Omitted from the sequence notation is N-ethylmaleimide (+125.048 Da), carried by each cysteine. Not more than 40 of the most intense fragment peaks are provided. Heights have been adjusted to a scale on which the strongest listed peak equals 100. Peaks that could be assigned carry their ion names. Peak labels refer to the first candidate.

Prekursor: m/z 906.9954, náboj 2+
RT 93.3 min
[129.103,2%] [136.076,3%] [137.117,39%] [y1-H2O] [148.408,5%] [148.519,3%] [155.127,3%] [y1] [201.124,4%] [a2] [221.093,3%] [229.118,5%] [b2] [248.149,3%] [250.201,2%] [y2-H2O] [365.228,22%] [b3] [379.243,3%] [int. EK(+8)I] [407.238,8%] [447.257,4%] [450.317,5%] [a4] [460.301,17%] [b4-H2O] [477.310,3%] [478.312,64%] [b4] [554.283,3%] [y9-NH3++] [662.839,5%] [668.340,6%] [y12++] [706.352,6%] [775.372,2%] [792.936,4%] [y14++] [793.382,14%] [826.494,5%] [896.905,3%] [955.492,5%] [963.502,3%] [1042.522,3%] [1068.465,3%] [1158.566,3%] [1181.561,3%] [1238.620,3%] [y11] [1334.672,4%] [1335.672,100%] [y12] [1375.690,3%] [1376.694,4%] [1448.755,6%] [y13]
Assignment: VEK(+8)IPGGAIEESCVLK(+8) (high)
Molecular formula: C67[13C]12H133N15[15N]4O26S; Precursor error: +4.9 ppm; Taxon: Drosophila melanogaster; Order not shown by the fragments: V1-E2, G6-L15

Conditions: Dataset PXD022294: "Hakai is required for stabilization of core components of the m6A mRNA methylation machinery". Biological source: Drosophila melanogaster. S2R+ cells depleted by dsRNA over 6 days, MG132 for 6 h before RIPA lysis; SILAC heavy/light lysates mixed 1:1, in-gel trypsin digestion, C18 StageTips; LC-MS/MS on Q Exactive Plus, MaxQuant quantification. Recorded for this sample: strain: S2R+; material: cells; silac mix: Hakai knockdown (heavy) vs lacZ control knockdown (light), forward. Peptides were generated by digestion with trypsin. Data were collected with HCD fragmentation on Q Exactive Plus.